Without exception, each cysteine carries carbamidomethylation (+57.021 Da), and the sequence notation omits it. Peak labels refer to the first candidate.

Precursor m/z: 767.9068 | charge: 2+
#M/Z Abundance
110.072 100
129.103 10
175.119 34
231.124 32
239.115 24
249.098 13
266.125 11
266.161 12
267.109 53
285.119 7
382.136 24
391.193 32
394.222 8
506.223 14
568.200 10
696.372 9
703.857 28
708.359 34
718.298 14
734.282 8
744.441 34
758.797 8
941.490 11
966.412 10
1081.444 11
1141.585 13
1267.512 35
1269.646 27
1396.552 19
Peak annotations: 175.119: y1 +R, 696.372: y6, 941.490: y9 +SSA, 1141.585: y11 +SL, 1269.646: y12 +Q, 703.857: y13²⁺ +H, 266.161: b2 +KH, 394.222: b3 +Q, 110.072: Imm-H
First choice: KHQSLSSAIEAAHR
Conf.: 90%
Mods: none | Formula: C64H107N23O21 | Monoisotopic mass: 1533.8012 Da | Precursor error: -1.4 ppm | Bonds covered: 6 of 13 | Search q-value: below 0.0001 | Precursor neutral mass: 1533.799 Da | Residues the ladder does not order: S4-L5, S6-A8, I9-H13
Another precursor seems to contribute: HEDADFTPDDSER (2+, m/z 767.31): 267.109: b2, 382.136: b3, 391.193: y3, 506.223: y4, 568.200: b5, 718.298: y6, 966.412: y8, 1081.444: y9, 1267.512: y11, 1396.552: y12

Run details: The sample was sourced from Paracoccus denitrificans PD1222. The digest was prepared with trypsin. Measurements were performed with Q Exactive as the instrument.